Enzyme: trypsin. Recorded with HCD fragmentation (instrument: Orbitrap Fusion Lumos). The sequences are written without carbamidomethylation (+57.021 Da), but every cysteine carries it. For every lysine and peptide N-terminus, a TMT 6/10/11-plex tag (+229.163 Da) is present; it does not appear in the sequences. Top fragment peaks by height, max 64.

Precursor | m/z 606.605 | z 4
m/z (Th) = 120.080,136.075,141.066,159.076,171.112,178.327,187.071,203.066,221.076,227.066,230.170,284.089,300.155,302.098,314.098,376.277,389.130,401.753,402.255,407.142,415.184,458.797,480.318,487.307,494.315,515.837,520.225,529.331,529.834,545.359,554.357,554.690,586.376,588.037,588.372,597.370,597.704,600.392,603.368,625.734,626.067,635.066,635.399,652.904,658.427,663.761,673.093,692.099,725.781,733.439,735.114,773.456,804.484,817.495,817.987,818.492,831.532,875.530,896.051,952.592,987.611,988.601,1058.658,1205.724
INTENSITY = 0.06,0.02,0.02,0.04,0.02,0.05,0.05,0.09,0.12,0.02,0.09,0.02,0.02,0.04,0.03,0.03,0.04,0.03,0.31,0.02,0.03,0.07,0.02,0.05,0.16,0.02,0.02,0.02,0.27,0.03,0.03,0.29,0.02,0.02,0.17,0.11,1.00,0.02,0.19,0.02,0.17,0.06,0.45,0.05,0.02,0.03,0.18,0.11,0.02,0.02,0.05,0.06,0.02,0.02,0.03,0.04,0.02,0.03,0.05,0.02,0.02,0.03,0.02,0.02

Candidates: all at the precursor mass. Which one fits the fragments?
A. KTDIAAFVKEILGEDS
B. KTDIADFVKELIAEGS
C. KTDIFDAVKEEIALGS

KTDIAAFVKEILGEDS, listed as A. Matched fragment ions of the b and y series: 21 for A, 5 for B and 3 for C.

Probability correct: 0.99
Interpreted peaks:
y2: 221.08
y4: 407.14
y5: 520.23
b3 2+: 402.26
b4 2+: 458.80
b5 2+: 494.32
b6: 1058.66
b6 2+: 529.83
b7: 1205.72
b7 2+: 603.37
b8 2+: 652.90
b9 2+: 831.53
b9 3+: 554.69
b10 2+: 896.05
b10 3+: 597.70
b11 2+: 952.59
b11 3+: 635.40
b12 3+: 673.09
b13 3+: 692.10
b14 3+: 735.11
b15 3+: 773.46
y2-H2O: 203.07
y4-H2O: 389.13
internal GE-CO: 159.08
internal LG: 171.11
internal GE: 187.07
internal GED-H2O: 284.09
internal DIA: 300.16
internal GED: 302.10
internal LGED: 415.18
internal KE: 487.31
internal VKE: 586.38
internal KEI: 600.39
internal FVKE: 733.44
F immonium: 120.08
tag ion: 230.17